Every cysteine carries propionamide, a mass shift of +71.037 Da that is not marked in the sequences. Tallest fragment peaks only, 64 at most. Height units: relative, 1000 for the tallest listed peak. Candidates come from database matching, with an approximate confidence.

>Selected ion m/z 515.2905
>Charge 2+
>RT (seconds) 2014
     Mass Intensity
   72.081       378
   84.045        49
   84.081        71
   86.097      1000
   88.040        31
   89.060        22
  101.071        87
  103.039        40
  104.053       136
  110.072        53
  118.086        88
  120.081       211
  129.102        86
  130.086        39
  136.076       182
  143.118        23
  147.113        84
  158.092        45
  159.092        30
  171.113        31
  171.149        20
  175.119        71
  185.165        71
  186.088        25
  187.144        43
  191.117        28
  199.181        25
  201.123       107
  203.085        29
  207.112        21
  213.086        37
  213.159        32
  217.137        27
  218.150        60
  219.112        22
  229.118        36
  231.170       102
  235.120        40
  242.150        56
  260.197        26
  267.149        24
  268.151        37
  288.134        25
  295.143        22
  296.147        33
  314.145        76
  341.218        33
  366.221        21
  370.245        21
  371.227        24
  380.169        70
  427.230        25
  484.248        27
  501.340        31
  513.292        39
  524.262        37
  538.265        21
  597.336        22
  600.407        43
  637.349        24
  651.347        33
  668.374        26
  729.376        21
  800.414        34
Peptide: NAQIGIAMLV, fairly high, 95%
Monoisotopic mass: 1028.5689 Da
Error: -2.3 ppm
Intensity explained: 53%
Cleavages seen: 8 of 9
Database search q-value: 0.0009
Residues the ladder does not order: N1-A2
Assigned peaks: 86.097 (L/I immonium), 72.081 (V immonium), 104.053 (M immonium), 231.170 (y2+), 118.086 (y1+), 101.071 (Q immonium), 314.145 (b3+), 242.150 (int QI), 84.045 (Q-NH3 immonium), 158.092 (a2+), 651.347 (b7-NH3+), 213.159 (y2-H2O+), 171.113 (int IG), 203.085 (int AM), 484.248 (b5+), 668.374 (b7+), 186.088 (b2+), 427.230 (b4+), 143.118 (int IG-CO), 597.336 (b6+)

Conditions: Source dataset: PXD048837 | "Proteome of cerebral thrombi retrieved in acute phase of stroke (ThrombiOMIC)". Origin (species): Homo sapiens. The sample: material: cerebral thrombus; clinical group: acute ischemic stroke with large vessel occlusion; treatment: mechanical thrombectomy; extract: gel portion 130-40 kDa, in-gel tryptic digest. Digestion protease: trypsin. For these measurements the instrument was Q Exactive and fragmentation was done by HCD.